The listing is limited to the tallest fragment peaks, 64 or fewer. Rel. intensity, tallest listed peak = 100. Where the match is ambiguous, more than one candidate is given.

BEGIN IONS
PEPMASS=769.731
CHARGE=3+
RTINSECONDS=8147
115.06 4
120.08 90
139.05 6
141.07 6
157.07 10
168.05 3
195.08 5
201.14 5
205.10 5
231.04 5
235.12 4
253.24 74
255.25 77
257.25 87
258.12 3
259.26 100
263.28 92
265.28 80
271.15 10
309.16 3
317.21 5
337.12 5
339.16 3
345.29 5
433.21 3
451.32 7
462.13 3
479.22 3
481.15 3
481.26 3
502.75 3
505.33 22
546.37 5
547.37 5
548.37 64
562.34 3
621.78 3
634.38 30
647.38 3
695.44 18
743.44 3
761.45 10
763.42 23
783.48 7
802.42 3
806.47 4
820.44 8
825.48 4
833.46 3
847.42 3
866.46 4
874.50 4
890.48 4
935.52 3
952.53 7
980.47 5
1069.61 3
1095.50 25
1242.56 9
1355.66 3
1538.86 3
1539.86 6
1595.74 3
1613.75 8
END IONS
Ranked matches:
  [+304.2071]-SLEEGC[+57.0215]DFIQEFPK[+304.2071]: 99%
Modified residues: a TMTpro tag on the N-terminus, carbamidomethylation on C6 and a TMTpro tag on K14
Bonds covered: 11 of 13
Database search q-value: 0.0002
Protein: Cytosolic Fe-S cluster assembly factor NUBP2 (NUBP2, A0A8C2N5J4)
Position in protein: 239-252
Measured neutral mass: 2306.171 Da
Fragment annotation: immonium F = 120.08, y1 = 451.32, internal EGC[+57.0215]D = 462.13, b2 = 505.33, y2 = 548.37, b3 = 634.38, y3 = 695.44, b4 = 763.42, b5-18 = 802.42, y4-18 = 806.47, b5 = 820.44, y5-17 = 935.52, y5 = 952.53, b6 = 980.47, b7 = 1095.50, b8 = 1242.56, b9 = 1355.66, b11-17 = 1595.74

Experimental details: The sample derives from Cricetulus griseus. Conditions of this sample: run type: fraction series; strain: CHO-K1 GS; material: cells; extract: tryptic peptides, high pH reversed-phase fraction; fraction: fraction 2. Proteins were subjected to digestion with trypsin. Acquisition was done on timsTOF Pro.